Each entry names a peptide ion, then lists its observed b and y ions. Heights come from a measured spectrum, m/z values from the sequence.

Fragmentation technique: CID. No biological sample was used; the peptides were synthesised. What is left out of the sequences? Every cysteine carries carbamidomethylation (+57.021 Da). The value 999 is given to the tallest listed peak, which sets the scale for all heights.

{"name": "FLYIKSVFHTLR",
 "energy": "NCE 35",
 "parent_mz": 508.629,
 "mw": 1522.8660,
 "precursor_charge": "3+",
 "peak_list": [[175.119,40,"y1"],[261.160,160,"b2"],[263.658,50,"y4++"],[288.203,10,"y2"],[337.193,30,"y5++"],[389.251,100,"y3"],[424.223,80,"b3"],[430.243,70,"y7++"],[494.290,250,"y8++"],[499.789,100,"b8++"],[526.310,70,"y4"],[537.307,20,"b4"],[550.832,170,"y9++"],[568.319,40,"b9++"],[618.842,10,"b10++"],[632.364,999,"y10++"],[673.378,50,"y5"],[675.384,20,"b11++"],[688.906,150,"y11++"],[851.503,10,"b7"],[859.478,60,"y7"],[987.573,20,"y8"],[998.571,20,"b8"]]}

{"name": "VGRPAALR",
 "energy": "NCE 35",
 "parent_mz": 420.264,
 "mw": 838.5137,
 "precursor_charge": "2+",
 "peak_list": [[157.097,50,"b2"],[175.119,300,"y1"],[264.169,40,"y5++"],[276.666,10,"b6++"],[288.203,20,"y2"],[313.198,400,"b3"],[333.208,90,"b7++"],[342.219,70,"y6++"],[359.240,30,"y3"],[370.730,40,"y7++"],[410.251,20,"b4"],[430.277,30,"y4"],[481.288,30,"b5"],[527.330,999,"y5"],[552.325,200,"b6"],[665.409,410,"b7"],[683.431,60,"y6"]]}

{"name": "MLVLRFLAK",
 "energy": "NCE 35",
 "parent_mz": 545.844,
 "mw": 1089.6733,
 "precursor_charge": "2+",
 "peak_list": [[218.150,270,"y2"],[245.132,380,"b2"],[331.234,50,"y3"],[344.200,190,"b3"],[374.247,30,"y6++"],[380.731,20,"b6++"],[423.782,509,"y7++"],[457.284,30,"b4"],[472.791,40,"b8++"],[478.302,120,"y4"],[480.324,390,"y8++"],[613.385,160,"b5"],[634.404,300,"y5"],[747.488,659,"y6"],[760.454,110,"b6"],[846.556,999,"y7"],[873.538,729,"b7"],[944.575,949,"b8"],[959.640,130,"y8"]]}

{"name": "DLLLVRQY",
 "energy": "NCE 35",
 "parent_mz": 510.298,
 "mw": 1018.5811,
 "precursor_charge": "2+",
 "peak_list": [[182.081,589,"y1"],[229.118,220,"b2"],[283.158,40,"y4++"],[310.140,140,"y2"],[339.700,50,"y5++"],[342.202,380,"b3"],[355.732,30,"b6++"],[396.242,270,"y6++"],[419.761,669,"b7++"],[452.784,20,"y7++"],[455.286,519,"b4"],[466.241,579,"y3"],[554.355,300,"b5"],[565.309,999,"y4"],[678.393,589,"y5"],[710.456,270,"b6"],[791.477,330,"y6"],[838.515,709,"b7"]]}

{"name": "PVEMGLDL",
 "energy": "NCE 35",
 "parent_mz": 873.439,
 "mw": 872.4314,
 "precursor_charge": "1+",
 "peak_list": [[326.171,140,"b3"],[417.234,90,"y4"],[457.212,140,"b4"],[514.233,100,"b5"],[548.275,190,"y5"],[627.317,509,"b6"],[677.317,130,"y6"],[742.344,999,"b7"],[776.386,10,"y7"]]}

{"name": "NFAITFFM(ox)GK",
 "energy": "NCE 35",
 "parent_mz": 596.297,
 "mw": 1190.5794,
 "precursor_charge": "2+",
 "peak_list": [[204.134,20,"y2"],[262.119,310,"b2"],[333.156,589,"b3"],[351.170,50,"y3"],[446.240,340,"b4"],[498.238,160,"y4"],[539.276,40,"y9++"],[547.287,120,"b5"],[645.307,230,"y5"],[694.356,60,"b6"],[746.354,999,"y6"],[841.424,20,"b7"],[859.438,539,"y7"],[930.475,619,"y8"],[988.460,30,"b8"]]}

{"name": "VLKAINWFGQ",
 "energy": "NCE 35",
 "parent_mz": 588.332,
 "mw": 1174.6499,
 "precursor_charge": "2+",
 "peak_list": [[204.098,120,"y2"],[213.160,60,"b2"],[341.255,50,"b3"],[351.166,330,"y3"],[412.292,80,"b4"],[413.253,20,"b7++"],[482.256,20,"y8++"],[486.787,20,"b8++"],[515.298,240,"b9++"],[525.376,999,"b5"],[537.246,380,"y4"],[538.798,130,"y9++"],[639.419,300,"b6"],[651.289,909,"y5"],[764.373,80,"y6"],[825.498,440,"b7"],[835.410,240,"y7"],[963.505,310,"y8"],[972.567,390,"b8"],[1029.588,400,"b9"]]}

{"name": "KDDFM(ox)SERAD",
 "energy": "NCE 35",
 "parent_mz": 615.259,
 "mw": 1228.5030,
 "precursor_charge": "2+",
 "peak_list": [[244.129,130,"b2"],[359.156,360,"b3"],[361.183,250,"y3"],[435.171,10,"b7++"],[436.184,20,"y7++"],[490.226,120,"y4"],[493.698,70,"y8++"],[506.225,80,"b4"],[513.221,340,"b8++"],[548.740,370,"b9++"],[551.211,40,"y9++"],[577.258,440,"y5"],[653.260,50,"b5"],[724.293,280,"y6"],[740.292,40,"b6"],[869.335,130,"b7"],[871.361,719,"y7"],[986.388,569,"y8"],[1101.415,999,"y9"]]}

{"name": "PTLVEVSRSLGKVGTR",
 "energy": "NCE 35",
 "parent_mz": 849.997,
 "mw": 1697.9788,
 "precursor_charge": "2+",
 "peak_list": [[312.192,109,"b3"],[333.188,91,"y3"],[409.248,36,"y8++"],[411.260,127,"b4"],[432.257,145,"y4"],[485.272,36,"b9++"],[530.815,54,"y10++"],[540.303,218,"b5"],[541.814,54,"b10++"],[560.352,145,"y5"],[570.325,18,"b11++"],[580.349,890,"y11++"],[617.373,400,"y6"],[634.372,91,"b12++"],[639.371,145,"b6"],[644.870,145,"y12++"],[683.906,363,"b13++"],[694.404,145,"y13++"],[712.417,127,"b14++"],[726.403,91,"b7"],[730.457,309,"y7"],[750.946,200,"y14++"],[762.941,73,"b15++"],[801.470,327,"y15++"],[817.489,999,"y8"],[882.504,363,"b8"],[969.536,164,"b9"],[973.590,54,"y9"],[1060.622,54,"y10"],[1082.620,363,"b10"],[1139.642,182,"b11"],[1159.691,127,"y11"],[1267.737,345,"b12"],[1288.733,36,"y12"],[1366.805,127,"b13"],[1423.827,73,"b14"],[1524.874,218,"b15"]]}

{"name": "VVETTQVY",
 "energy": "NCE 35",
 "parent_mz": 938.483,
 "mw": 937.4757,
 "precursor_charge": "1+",
 "peak_list": [[409.208,30,"y3"],[429.234,30,"b4"],[510.256,30,"y4"],[530.282,50,"b5"],[611.304,60,"y5"],[658.341,350,"b6"],[740.346,90,"y6"],[757.409,999,"b7"]]}

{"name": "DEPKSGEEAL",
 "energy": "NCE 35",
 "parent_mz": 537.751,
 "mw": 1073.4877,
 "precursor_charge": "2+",
 "peak_list": [[203.139,120,"y2"],[245.077,400,"b2"],[332.182,20,"y3"],[367.190,40,"y7++"],[415.716,989,"y8++"],[436.685,110,"b8++"],[470.225,50,"b4"],[472.204,679,"b9++"],[480.238,120,"y9++"],[518.246,30,"y5"],[557.257,20,"b5"],[605.278,50,"y6"],[614.278,20,"b6"],[733.373,30,"y7"],[743.321,50,"b7"],[830.425,999,"y8"],[872.363,250,"b8"],[943.400,310,"b9"],[959.468,60,"y9"]]}

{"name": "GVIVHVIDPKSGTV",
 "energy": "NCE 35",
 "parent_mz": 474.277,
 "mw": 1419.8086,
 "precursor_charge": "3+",
 "peak_list": [[157.097,40,"b2"],[270.181,20,"b3"],[294.671,40,"y6++"],[352.185,20,"y7++"],[359.734,50,"b7++"],[417.248,70,"b8++"],[465.774,30,"b9++"],[491.282,20,"y5"],[526.790,30,"y10++"],[576.325,160,"y11++"],[588.335,80,"y6"],[605.377,30,"b6"],[632.867,999,"y12++"],[652.372,70,"b13++"],[703.362,60,"y7"],[718.461,10,"b7"],[833.488,20,"b8"]]}

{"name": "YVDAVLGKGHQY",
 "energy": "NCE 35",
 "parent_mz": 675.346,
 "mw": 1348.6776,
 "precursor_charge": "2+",
 "peak_list": [[263.139,110,"b2"],[310.140,100,"y2"],[378.166,270,"b3"],[401.714,30,"y7++"],[447.199,80,"y3"],[449.203,400,"b4"],[451.248,40,"y8++"],[486.767,150,"y9++"],[504.220,210,"y4"],[520.780,250,"b10++"],[544.280,490,"y10++"],[548.271,300,"b5"],[584.809,889,"b11++"],[593.814,190,"y11++"],[632.315,150,"y5"],[661.356,200,"b6"],[689.337,889,"y6"],[718.377,50,"b7"],[802.421,999,"y7"],[846.472,50,"b8"],[901.489,290,"y8"],[903.493,50,"b9"],[972.526,120,"y9"],[1040.552,470,"b10"],[1087.553,250,"y10"]]}